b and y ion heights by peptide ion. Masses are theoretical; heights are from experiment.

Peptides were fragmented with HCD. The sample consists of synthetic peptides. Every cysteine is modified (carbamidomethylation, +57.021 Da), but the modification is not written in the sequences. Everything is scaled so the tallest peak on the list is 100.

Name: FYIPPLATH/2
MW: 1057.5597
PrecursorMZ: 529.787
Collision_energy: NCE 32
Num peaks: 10
156.077 7 y1
257.124 6 y2
269.653 4 y5 2+
311.139 55 b2
318.179 27 y6 2+
328.162 6 y3
441.246 3 y4
538.298 24 y5
635.351 100 y6
748.435 8 y7

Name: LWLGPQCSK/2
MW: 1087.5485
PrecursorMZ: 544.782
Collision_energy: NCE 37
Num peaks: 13
147.113 5 y1
234.145 5 y2
300.171 74 b2
310.147 8 y5 2+
338.658 1 y6 2+
394.175 52 y3
413.255 4 b3
470.276 1 b4
522.234 7 y4
619.287 55 y5
676.308 100 y6
789.392 76 y7
975.472 5 y8

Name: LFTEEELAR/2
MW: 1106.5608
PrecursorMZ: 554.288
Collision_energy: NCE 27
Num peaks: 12
175.119 2 y1
246.156 3 y2
261.160 26 b2
359.240 4 y3
362.207 5 b3
424.211 7 y7 2+
488.283 8 y4
497.746 4 y8 2+
617.325 19 y5
746.368 20 y6
847.416 100 y7
994.484 13 y8

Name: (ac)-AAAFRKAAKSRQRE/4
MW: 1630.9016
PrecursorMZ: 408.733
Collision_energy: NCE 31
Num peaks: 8
185.092 3 b2
410.578 2 y10 3+
437.746 2 y7 2+
459.600 17 y11 3+
473.265 2 y8 2+
483.280 42 y12 3+
506.959 100 y13 3+
537.312 3 y9 2+